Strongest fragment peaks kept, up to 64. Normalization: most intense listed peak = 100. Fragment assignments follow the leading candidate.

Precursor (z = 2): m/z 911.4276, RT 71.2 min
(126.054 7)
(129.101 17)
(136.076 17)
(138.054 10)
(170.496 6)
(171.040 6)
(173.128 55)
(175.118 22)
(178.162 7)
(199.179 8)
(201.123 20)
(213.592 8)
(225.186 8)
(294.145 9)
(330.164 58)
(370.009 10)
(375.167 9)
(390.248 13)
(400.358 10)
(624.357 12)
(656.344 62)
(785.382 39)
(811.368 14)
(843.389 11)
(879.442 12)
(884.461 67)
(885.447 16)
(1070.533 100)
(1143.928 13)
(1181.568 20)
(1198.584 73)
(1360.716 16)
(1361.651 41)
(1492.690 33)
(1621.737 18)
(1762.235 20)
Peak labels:
- 136.076: Imm-Y
- 173.128: a2
- 175.118: y1
- 201.123: b2
- 330.164: b3
- 390.248: y3
- 656.344: y5
- 785.382: y6
- 811.368: y12²⁺
- 884.461: y7
- 1070.533: y8
- 1181.568: y9-NH3
- 1198.584: y9
- 1361.651: y10
- 1492.690: y11
- 1621.737: y12
Peptide call: TVEMYQWVEHESKR [0.99]
Mods: none
Molecular formula: C80H120N22O25S
Calculated monoisotopic mass: 1820.8516 Da
Explained intensity: 75%
Bond coverage: 10 of 13
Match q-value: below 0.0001

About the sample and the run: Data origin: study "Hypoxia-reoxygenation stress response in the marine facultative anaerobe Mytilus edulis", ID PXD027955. Sample from Mytilus edulis. Experimental condition: material: digestive gland mitochondria; extract: phosphoprotein enrichment; treatment: hypoxia-reoxygenation (10 min anoxia, 15 min reoxygenation). The protease here was trypsin. Instrument: Q Exactive.